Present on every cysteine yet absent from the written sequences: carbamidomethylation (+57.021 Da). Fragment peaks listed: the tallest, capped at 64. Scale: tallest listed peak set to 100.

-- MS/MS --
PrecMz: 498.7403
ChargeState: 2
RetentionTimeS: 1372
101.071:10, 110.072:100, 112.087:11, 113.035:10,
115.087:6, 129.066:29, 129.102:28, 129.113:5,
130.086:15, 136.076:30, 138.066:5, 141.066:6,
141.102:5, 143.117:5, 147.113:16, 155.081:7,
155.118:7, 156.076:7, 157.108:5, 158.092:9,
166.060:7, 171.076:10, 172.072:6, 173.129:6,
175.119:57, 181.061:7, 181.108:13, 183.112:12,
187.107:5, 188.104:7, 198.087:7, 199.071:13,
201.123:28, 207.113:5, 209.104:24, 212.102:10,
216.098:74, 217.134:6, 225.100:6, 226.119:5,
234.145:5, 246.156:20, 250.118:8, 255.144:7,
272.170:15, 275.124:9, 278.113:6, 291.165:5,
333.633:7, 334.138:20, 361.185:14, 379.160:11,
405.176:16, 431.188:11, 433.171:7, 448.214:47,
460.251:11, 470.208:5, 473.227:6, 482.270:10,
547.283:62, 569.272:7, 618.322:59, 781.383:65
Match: TNYAVSGER
How sure: almost certain
PTMs: none
Calculated mass: 995.4672 Da
Precursor mass error: -1.2 ppm
Matched intensity: 48%
Measured neutral mass: 995.466 Da
Residues the ladder does not order: T1-N2, G7-E8
Peak assignments:
- 216.098: b2
- 781.383: y7
- 547.283: y5
- 618.322: y6
- 175.119: y1
- 448.214: y4
- 136.076: imm Y
- 361.185: y3
- 199.071: b2-NH3
- 112.087: imm R-NH3
- 379.160: b3
- 431.188: y4-NH3
- 158.092: y1-NH3
- 250.118: internal-NY-CO
- 433.171: b4-NH3
- 198.087: b2-H2O
- 188.104: a2
- 278.113: internal-NY
- 157.108: y1-H2O
- 129.113: imm R
- 187.107: internal-VS

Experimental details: The peptides come from proteins digested with trypsin. For these measurements the instrument was Q Exactive HF and fragmentation was done by HCD.